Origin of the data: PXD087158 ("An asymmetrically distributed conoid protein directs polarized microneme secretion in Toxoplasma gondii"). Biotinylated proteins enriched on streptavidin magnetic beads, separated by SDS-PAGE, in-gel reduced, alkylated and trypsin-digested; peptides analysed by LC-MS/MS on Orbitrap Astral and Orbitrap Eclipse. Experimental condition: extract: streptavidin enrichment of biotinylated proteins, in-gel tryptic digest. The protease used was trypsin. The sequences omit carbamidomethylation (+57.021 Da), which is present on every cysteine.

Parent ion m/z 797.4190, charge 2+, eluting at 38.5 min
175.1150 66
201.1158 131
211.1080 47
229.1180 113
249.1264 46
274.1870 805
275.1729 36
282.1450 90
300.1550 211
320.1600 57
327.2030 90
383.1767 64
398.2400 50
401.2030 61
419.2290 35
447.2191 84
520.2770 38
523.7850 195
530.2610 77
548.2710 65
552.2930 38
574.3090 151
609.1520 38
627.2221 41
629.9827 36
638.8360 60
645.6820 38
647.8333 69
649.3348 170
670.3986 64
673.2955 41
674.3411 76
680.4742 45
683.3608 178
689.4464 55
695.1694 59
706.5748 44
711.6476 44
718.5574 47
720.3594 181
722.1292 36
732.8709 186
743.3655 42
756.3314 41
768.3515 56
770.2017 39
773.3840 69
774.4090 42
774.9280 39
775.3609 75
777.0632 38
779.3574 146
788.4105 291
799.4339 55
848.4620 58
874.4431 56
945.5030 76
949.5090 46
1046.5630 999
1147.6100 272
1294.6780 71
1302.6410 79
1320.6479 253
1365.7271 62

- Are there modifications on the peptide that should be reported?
  Modifications to report: none.

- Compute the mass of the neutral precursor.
  The neutral mass is 1592.823 Da, from (m/z − 1.00728) × 2.

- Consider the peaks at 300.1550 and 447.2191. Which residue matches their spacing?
  A gap of 147.0641 fits phenylalanine (F), residue mass 147.0684.

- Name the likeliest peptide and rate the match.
  EVAFTPTKAPYDVR
How sure: very strong
Alternatives: none close

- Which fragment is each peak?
  y2 +VR	274.1870
y5 +PYD	649.3348
y7 +KA	848.4620
y8 +T	949.5090
y9 +P	1046.5630
y9^2	523.7850
y10 +T	1147.6100
y10^2	574.3090
y11 +F	1294.6780
y12 +A	1365.7271
y12^2	683.3608
b2 +EV	229.1180
b3 +A	300.1550
b4 +F	447.2191
b5 +T	548.2710
b9	945.5030
b12 +PYD	1320.6479
y11-18^2	638.8360
b2-18	211.1080
b3-18	282.1450
b5-18	530.2610
b12-18	1302.6410
a4	419.2290
a5	520.2770
precursor-18^2	788.4105
internal-AFT	320.1600
internal-PTK	327.2030
internal-PTKA	398.2400

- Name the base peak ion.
  m/z 1046.5630 is labelled y9, which refers to the last 9 residues (PTKAPYDVR), charge 1+.

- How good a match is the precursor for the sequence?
  Taking 797.4172 as the calculated m/z, the error equals +2.3 ppm.

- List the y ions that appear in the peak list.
  y2, y5, y7, y8, y9, y10, y11 and y12.

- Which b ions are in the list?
  b2, b3, b4, b5, b9 and b12.